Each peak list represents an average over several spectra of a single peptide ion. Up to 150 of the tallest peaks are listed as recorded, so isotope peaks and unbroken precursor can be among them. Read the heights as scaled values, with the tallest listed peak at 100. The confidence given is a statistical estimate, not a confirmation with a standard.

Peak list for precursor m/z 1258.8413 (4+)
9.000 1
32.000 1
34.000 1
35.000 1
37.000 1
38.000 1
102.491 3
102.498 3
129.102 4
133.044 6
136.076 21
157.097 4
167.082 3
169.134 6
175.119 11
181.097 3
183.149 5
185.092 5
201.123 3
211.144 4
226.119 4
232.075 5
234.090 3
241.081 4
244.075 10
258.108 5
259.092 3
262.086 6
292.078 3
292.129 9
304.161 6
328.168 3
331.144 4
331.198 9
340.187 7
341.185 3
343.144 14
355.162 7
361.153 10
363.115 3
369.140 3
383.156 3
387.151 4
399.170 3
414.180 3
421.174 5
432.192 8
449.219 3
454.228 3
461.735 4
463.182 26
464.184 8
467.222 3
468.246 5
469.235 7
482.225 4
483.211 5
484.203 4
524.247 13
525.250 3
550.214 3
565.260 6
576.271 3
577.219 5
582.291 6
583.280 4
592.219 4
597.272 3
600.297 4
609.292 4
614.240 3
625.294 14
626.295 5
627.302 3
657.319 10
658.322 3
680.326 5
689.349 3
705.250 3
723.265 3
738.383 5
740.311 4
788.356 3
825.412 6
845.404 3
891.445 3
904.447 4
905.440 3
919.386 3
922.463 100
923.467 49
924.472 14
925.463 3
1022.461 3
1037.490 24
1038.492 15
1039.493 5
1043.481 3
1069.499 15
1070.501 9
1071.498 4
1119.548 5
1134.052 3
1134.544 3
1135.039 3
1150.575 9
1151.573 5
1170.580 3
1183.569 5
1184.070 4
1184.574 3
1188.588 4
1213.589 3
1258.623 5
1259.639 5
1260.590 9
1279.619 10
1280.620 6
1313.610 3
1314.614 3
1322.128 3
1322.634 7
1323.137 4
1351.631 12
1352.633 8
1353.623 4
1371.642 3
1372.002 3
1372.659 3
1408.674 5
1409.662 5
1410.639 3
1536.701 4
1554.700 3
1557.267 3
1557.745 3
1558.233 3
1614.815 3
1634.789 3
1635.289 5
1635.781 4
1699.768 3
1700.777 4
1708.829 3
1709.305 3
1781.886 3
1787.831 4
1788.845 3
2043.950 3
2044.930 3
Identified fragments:
  331.198 y3
  657.319 y6
  788.356 y7
  1069.499 y10
  1351.631 y13
  1557.267 y28 2+
  1708.829 y31 2+
  1787.831 y33 2+
  1372.002 y38 3+
  262.086 b2
  361.153 b3
  432.192 b4
  592.219 b5
  723.265 b6
  919.386 b8
  129.102 y1-H2O
  157.097 y3-H2O 2+
  583.280 y11-H2O 2+
  845.404 y16-H2O 2+
  244.075 b2-H2O
  343.144 b3-H2O
  414.180 b4-H2O
  705.250 b6-H2O
  133.044 a1
  234.090 a2
  304.161 internal-FGV
  328.168 internal-MPV
  331.144 internal-VAC[Carbamidomethyl]
  340.187 internal-PIE
  363.115 internal-AC[Carbamidomethyl]M
  469.235 internal-PIEE
  627.302 internal-PIEEAS
  341.185 internal-PIE M+1
  658.322 y6 M+1
  1070.501 y10 M+1
  1071.498 y10 M+2
  1352.633 y13 M+1
  1353.623 y13 M+2
  1557.745 y28 2+ M+1
  1558.233 y28 2+ M+2
  1709.305 y31 2+ M+1
Ranking: {"C[Carbamidomethyl]TVAC[Carbamidomethyl]MPVPIEEASAFGVMAVDEN[Deamidated]DKIIEFVEKPANPPSMPNDPSK": 0.90}
PTMs: carbamidomethylation on C1, carbamidomethylation on C5 and deamidation on N24; Chemical formula: C218H343N53O73S5; Theoretical neutral mass: 5031.3360 Da; Bond coverage: 14 of 45; Protein: Glucose-1-phosphate adenylyltransferase (glgC, P0A6V1)

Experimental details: Sample species: Escherichia coli. Fragmentation was carried out by HCD.